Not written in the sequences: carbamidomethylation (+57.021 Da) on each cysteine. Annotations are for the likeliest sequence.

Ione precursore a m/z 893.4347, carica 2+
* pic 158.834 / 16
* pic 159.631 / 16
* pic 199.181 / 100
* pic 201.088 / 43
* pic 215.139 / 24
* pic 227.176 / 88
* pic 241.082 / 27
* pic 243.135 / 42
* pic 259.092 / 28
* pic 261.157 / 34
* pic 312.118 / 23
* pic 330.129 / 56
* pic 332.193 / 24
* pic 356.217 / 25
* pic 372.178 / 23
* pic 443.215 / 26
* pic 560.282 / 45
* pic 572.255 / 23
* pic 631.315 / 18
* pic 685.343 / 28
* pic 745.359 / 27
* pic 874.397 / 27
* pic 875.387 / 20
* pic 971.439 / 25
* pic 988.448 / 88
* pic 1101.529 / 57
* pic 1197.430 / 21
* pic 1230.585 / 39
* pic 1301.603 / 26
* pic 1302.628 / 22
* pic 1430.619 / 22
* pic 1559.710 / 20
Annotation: 261.157: y2 +NK, 332.193: y3 +A, 560.282: y5 +NN, 631.315: y6 +A, 745.359: y7 +N, 874.397: y8 +E, 988.448: y9 +N, 1101.529: y10 +I, 1230.585: y11 +E, 1301.603: y12 +A, 1559.710: y14 +EE, 227.176: b2 +IL, 356.217: b3 +E, 685.343: b6 +EAE, 199.181: a2, 201.088: EA internal, 215.139: LE-CO internal, 241.082: EE-H2O internal, 243.135: LE internal, 259.092: EE internal, 312.118: EEA-H2O internal, 330.129: EEA internal, 372.178: LEE internal, 443.215: LEEA internal
First choice: ILEEAEINENANNANK (very high)
Monoisotopic mass: 1784.8541 Da
Share of listed intensity explained: 85%
Bonds covered: 12 of 15
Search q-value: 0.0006

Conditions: Conditions of this sample: organism: Plasmodium falciparum. Digested with trypsin. Peptides were fragmented with HCD.